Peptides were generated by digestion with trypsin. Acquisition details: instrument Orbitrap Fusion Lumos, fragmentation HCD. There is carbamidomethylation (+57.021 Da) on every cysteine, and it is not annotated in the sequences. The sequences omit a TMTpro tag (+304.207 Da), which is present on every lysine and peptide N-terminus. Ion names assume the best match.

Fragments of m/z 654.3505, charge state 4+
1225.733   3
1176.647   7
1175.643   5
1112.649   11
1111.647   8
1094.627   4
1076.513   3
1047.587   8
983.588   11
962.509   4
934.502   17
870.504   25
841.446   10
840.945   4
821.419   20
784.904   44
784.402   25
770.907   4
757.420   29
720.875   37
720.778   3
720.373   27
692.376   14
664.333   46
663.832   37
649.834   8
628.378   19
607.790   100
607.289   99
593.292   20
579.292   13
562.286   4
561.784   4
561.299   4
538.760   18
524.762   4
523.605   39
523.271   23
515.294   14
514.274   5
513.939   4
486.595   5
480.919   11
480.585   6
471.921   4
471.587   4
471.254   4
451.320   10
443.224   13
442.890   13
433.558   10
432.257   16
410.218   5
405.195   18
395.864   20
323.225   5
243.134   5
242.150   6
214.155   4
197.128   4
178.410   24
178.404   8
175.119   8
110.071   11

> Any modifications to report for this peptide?
Yes. Reportable: oxidation on M15.

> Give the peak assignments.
[(110.071, "H immonium"), (175.119, "y1+"), (214.155, "IQ-CO internal"), (242.150, "IQ internal"), (243.134, "LE internal"), (405.195, "b7+++"), (410.218, "b4++"), (432.257, "y4+"), (442.890, "b8+++"), (443.224, "b8+++ isotope"), (480.585, "b9+++"), (515.294, "y9-H2O++"), (523.271, "b10+++"), (523.605, "b10+++ isotope"), (538.760, "b6++"), (579.292, "y5+"), (607.289, "b7++"), (607.790, "b7++ isotope"), (628.378, "y6-CH4SO+"), (663.832, "b8++"), (664.333, "b8++ isotope"), (692.376, "y6+"), (720.373, "b9++"), (720.875, "b9++ isotope"), (757.420, "y7-CH4SO+"), (784.402, "b10++"), (784.904, "b10++ isotope"), (821.419, "y7+"), (840.945, "b11++"), (841.446, "y14-NH3++"), (870.504, "y8-CH4SO+"), (934.502, "y8+"), (983.588, "y9-CH4SO+"), (1047.587, "y9+"), (1076.513, "b6+"), (1111.647, "y10-CH4SO+"), (1112.649, "y10-CH4SO+ isotope"), (1175.643, "y10+")]

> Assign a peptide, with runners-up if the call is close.
DRNEPCHIIQILEIM(+15.99)SAVR
Estimated probability: 0.99
Alternative assignments: n/a

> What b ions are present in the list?
b4, b6, b7, b8, b9, b10 and b11.